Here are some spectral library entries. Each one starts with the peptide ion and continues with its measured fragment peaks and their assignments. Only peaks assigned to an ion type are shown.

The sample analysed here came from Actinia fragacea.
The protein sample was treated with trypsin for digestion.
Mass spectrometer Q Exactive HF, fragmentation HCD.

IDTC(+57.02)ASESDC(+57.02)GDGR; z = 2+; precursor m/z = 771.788
133.043 10 Imm-C(cam)
158.092 8 y(1)-NH3
175.118 8 y(1)
201.123 15 a(2)
229.117 34 b(2)
232.139 43 y(2)
262.085 14 int TC(+57.02)
330.164 8 b(3)
333.123 9 int TC(+57.02)A
404.186 7 y(4)
448.147 11 int DTC(+57.02)A
564.215 28 y(5)
679.243 12 y(6)
762.782 9 parent-H2O(2+)
766.274 56 y(7)
895.318 35 y(8)
982.349 100 y(9)
1053.385 80 y(10)
1213.411 22 y(11)
1314.457 21 y(12)
Confidence in the match: 99%

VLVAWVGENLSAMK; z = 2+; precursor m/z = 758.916
102.056 19 Imm-E
104.053 21 Imm-M
129.103 55 y(1)-H2O
130.086 21 y(1)-NH3
147.113 45 y(1)
159.092 42 Imm-W
171.113 16 int VA
185.165 49 a(2)
201.123 16 int LS
213.160 100 b(2)
228.135 21 int NL
258.124 23 int AW
284.197 18 int LVA
312.228 46 b(3)
357.191 29 int VAW
383.264 19 b(4)
436.222 22 y(4)
849.412 69 y(8)
948.479 51 y(9)
1134.552 34 y(10)
1205.592 35 y(11)
Confidence in the match: 99%

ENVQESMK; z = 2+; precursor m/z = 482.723
101.071 23 Imm-Q
102.055 54 a(1)
129.102 96 y(1)-H2O
130.086 51 y(1)-NH3
147.112 98 y(1)
226.081 59 b(2)-H2O
228.133 22 int VQ
244.092 39 b(2)
278.152 25 y(2)
325.149 45 b(3)-H2O
365.184 66 y(3)
476.215 37 y(4)-H2O
494.226 97 y(4)
604.272 26 y(5)-H2O
605.256 100 y(5)-NH3
622.283 69 y(5)
721.350 59 y(6)
Confidence in the match: 99%

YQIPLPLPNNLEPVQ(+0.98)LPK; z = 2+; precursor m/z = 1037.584
136.076 28 Imm-Y
183.150 36 int IP-CO
211.144 37 int IP
244.166 23 y(2)
275.103 10 b(2)-NH3
292.129 100 b(2)
308.197 9 int PLP
324.228 6 int IPL
325.187 10 int LPN
326.171 6 int EPV
357.250 6 y(3)
405.213 18 b(3)
421.281 11 int IPLP
502.266 13 b(4)
568.269 7 int PNNLE
615.349 6 b(5)
625.343 28 y(11)(2+)
682.414 24 y(6)
730.410 19 y(13)(2+)
811.457 6 y(7)
835.480 9 y(15)(2+)
835.981 11 y(15)(2+)+i
1249.676 40 y(11)
1459.812 31 y(13)
1669.952 22 y(15)
1670.951 26 y(15)+i
Confidence in the match: 95%

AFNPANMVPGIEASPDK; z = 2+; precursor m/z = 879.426
120.080 9 Imm-F
147.112 8 y(1)
191.117 11 a(2)
219.112 12 b(2)
283.139 13 int NPA
333.154 9 b(3)
359.191 8 y(3)
414.178 12 int PANM
513.247 11 int PANMV
598.259 7 b(6)-NH3
646.301 7 y(6)
713.350 6 y(14)(2+)
913.457 100 y(9)
1012.526 20 y(10)
1143.563 12 y(11)
1257.608 15 y(12)
1425.698 14 y(14)
Confidence in the match: 99%